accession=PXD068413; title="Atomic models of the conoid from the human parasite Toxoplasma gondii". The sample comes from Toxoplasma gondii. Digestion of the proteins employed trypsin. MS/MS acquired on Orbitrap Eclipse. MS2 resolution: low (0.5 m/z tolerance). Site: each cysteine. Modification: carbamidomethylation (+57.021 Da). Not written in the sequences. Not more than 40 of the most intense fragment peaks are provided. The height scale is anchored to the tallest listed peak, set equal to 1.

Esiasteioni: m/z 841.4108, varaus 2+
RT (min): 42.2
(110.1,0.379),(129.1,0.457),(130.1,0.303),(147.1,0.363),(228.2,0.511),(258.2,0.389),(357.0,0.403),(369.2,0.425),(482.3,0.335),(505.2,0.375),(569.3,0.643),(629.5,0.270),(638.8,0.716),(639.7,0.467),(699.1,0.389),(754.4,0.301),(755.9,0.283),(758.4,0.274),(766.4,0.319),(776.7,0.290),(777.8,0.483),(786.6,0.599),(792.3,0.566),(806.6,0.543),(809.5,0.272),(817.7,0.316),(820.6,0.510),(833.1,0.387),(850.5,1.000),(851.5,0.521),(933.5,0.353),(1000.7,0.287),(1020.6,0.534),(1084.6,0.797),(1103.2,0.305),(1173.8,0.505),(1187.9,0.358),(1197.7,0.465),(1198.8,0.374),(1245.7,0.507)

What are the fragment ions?
| m/z | ion |
|---|---|
| 147.1 | y1 +K |
| 482.3 | y4 +STM[Oxidation] |
| 569.3 | y5 +S |
| 850.5 | y8 +PAL |
| 1084.6 | y10 +SM[Oxidation] |
| 1197.7 | y11 +I |
| 777.8 | y14^2 +VQE |
| 129.1 | b2 +GA |
| 228.2 | b3 +V |
| 1000.7 | b10 |
| 851.5 | y8 iso1 |
| 1198.8 | y11 iso1 |

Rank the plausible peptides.
#1 GAVQEISM[Oxidation]PALSSTM[Oxidation]K (99%)

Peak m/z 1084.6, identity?
The ion observed at m/z 1084.6 is y10. It represents the last 10 residues (SMPALSSTMK), charge 1+.

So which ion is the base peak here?
What appears at m/z 850.5 is y8, namely the last 8 residues (PALSSTMK), charge 1+.

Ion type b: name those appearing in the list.
b2, b3 and b10.

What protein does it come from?
Dihydrolipoamide acetyltransferase component of pyruvate dehydrogenase complex (PDHE2, S8GMY7), residues 132 to 147.